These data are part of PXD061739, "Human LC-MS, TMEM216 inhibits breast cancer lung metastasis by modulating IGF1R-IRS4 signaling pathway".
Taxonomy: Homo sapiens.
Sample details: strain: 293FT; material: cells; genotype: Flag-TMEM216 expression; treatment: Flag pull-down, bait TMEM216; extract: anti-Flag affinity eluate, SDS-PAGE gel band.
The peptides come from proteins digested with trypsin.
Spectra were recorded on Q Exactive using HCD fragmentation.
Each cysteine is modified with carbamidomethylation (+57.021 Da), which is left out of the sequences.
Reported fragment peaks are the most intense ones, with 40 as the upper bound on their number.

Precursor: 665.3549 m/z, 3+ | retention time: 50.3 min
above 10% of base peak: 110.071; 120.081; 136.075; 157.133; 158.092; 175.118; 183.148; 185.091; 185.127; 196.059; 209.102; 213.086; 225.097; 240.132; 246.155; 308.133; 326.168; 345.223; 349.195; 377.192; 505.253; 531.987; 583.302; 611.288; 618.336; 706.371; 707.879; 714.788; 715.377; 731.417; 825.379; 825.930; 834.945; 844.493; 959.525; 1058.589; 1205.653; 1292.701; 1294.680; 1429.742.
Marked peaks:
110.071: immonium H
120.081: immonium F
158.092: y1-NH3
175.118: y1
185.091: a2
209.102: int(AH)
213.086: b2
225.097: int(HS)
240.132: int(PAA)
246.155: y2
326.168: b3
345.223: y3
377.192: int(PAAH)
505.253: y4
611.288: int(PAAHSF)
618.336: y5
706.371: y12-H2O^2
715.377: y12^2
731.417: y6
825.930: y15-H2O^2
834.945: y15^2
844.493: y7
959.525: y8
1058.589: y9
1205.653: y10
1292.701: y11
1429.742: y12
Rank 1: DPIPAAHSFVDLLLCVAR [99%]
Modified residues: only the fixed ones
Chemical formula: C90H144N24O25S
Theoretical neutral mass: 1993.0455 Da
Error: -1.3 ppm
Bonds covered: 14 of 17
Source protein: Integrator complex assembly factor BRAT1 (BRAT1, Q6PJG6)
Residues: 251-268
Species: Homo sapiens
Measured neutral mass: 1993.043 Da
Stretches of unproven order: D1-P2, P4-A6